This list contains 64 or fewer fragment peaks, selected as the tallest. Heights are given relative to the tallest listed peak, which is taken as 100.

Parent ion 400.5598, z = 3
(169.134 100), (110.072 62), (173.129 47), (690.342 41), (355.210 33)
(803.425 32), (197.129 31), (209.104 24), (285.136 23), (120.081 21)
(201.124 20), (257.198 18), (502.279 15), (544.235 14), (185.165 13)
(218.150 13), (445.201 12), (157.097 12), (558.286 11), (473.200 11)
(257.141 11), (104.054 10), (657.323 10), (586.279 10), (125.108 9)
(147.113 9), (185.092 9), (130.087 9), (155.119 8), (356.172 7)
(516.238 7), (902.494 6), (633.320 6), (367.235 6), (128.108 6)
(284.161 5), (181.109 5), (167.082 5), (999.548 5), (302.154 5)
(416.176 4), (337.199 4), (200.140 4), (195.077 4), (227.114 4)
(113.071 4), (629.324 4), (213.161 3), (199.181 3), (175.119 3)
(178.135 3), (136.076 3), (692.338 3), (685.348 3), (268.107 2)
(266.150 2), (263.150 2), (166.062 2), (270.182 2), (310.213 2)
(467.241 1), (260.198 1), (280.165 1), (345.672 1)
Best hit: LSPVLGMFHAK (99%)
Molecular formula: C56H90N14O13S
Cleavages seen: 9 of 10
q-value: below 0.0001
Neutral mass: 1198.658 Da
Stretches of unproven order: L1-S2
Interpreted peaks: 104.054 imm(M); 110.072 imm(H); 120.081 imm(F); 130.087 y1-17; 147.113 y1; 157.097 internal-SP-28; 167.082 internal-SP-18; 169.134 internal-PV-28; 173.129 a2; 181.109 internal-HA-28; 185.092 internal-SP; 185.165 internal-VL-28; 197.129 internal-PV; 200.140 y2-18; 201.124 b2; 209.104 internal-HA; 213.161 internal-VL; 218.150 y2; 257.141 internal-FH-28; 266.150 internal-SPV-18; 270.182 a3; 280.165 b3-18; 284.161 internal-SPV; 285.136 internal-FH; 302.154 internal-LGM; 310.213 internal-PVL; 337.199 y3-18; 345.672 y6^2; 355.210 y3; 356.172 internal-FHA; 367.235 internal-PVLG; 416.176 internal-MFH; 473.200 internal-GMFH; 502.279 y4; 633.320 y5; 690.342 y6; 803.425 y7; 902.494 y8; 999.548 y9

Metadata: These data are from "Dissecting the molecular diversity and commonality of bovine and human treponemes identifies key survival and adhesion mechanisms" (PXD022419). Sample conditions: material: cell pellet. Digestion was done with trypsin. The peptides were measured on Q Exactive.